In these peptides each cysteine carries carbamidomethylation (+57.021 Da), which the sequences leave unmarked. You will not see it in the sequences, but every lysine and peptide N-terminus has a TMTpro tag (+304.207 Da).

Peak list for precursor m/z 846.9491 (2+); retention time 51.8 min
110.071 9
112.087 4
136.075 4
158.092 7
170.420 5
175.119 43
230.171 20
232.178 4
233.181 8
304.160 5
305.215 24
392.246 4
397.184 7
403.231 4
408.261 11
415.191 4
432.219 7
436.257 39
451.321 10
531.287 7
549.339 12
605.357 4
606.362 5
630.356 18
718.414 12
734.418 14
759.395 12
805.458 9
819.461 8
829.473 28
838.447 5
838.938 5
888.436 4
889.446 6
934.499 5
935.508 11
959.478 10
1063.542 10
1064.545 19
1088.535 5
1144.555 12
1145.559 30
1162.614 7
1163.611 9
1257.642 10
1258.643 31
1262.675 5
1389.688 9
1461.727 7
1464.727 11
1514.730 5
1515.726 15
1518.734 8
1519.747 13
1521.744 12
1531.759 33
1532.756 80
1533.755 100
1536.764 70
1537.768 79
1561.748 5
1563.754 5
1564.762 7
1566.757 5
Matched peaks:
  112.087 imm R-NH3
  158.092 y1-NH3
  175.119 y1
  304.160 y2
  305.215 tag ion
  408.261 a1
  415.191 y3-NH3
  432.219 y3
  436.257 b1
  531.287 y4
  549.339 b2
  606.362 b3
  630.356 y5
  734.418 b4
  759.395 y6
  805.458 b5
  888.436 y7
  934.499 b6
  959.478 y8
  1063.542 b7
  1144.555 y10
  1162.614 b8
  1163.611 b8 isotope
  1257.642 y11
Peptide matches:
#1 MLGQAEEVVQER 99%
PTMs: only the fixed ones | Formula: C65[13C]7H122N18[15N]2O24S | Monoisotopic mass: 1691.8837 Da | Share of listed intensity explained: 29% | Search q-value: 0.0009 | Source protein: T-complex protein 1 subunit alpha (TCP1, P17987) | Protein positions: 344-355 | Specificity: one end was not made by the enzyme

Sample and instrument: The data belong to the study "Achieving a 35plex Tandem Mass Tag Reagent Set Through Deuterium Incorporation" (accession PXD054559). Sample source (organism): Homo sapiens. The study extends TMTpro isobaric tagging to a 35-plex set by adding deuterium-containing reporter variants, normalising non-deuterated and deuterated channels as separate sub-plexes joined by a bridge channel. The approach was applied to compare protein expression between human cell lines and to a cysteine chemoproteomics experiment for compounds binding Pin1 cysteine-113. Sample conditions: material: cells. The protease used was trypsin. Fragment ions were generated by HCD.